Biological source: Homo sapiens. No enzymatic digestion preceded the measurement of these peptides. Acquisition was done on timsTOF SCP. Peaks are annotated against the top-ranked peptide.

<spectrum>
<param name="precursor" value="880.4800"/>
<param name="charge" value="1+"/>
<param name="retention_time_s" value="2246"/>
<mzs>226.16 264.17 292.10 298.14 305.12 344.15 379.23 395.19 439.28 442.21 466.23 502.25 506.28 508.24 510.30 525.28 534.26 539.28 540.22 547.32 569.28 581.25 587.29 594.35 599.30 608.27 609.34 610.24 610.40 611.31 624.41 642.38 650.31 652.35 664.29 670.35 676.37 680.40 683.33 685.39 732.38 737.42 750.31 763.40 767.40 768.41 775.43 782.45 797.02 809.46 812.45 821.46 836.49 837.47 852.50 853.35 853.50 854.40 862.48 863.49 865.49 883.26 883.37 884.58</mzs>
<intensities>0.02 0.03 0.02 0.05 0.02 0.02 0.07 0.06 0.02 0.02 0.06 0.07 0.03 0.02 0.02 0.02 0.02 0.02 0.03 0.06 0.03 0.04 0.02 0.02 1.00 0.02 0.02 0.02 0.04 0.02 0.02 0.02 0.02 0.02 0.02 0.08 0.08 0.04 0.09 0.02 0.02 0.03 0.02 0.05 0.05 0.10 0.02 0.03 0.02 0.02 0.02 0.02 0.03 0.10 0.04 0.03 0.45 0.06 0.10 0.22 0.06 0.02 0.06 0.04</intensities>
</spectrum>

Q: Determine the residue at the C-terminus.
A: The residue is valine (V).

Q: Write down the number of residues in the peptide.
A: 9 amino acid residues.

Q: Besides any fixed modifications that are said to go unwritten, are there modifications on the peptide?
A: No reportable modification.

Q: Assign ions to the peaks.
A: 502.25 y5, 599.30 y6, 670.35 y7, 767.40 y8, 379.23 b4, 547.32 b6, 676.37 b7, 763.40 b8, 862.48 parent-18, 298.14 int(PAE), 395.19 int(PPAE)

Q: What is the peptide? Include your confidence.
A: LPAPPAESV
Assignment confidence: high, 99%

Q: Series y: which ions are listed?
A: y5, y6, y7 and y8.

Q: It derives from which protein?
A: Amyloid beta precursor protein binding family B member 1 (APBB1, O00213), residues 673 to 681.

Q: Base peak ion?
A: m/z 599.30 is due to y6, that is, the last 6 residues (PPAESV), charge 1+.

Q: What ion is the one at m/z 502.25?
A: m/z 502.25 is labelled y5, which refers to the last 5 residues (PAESV), charge 1+.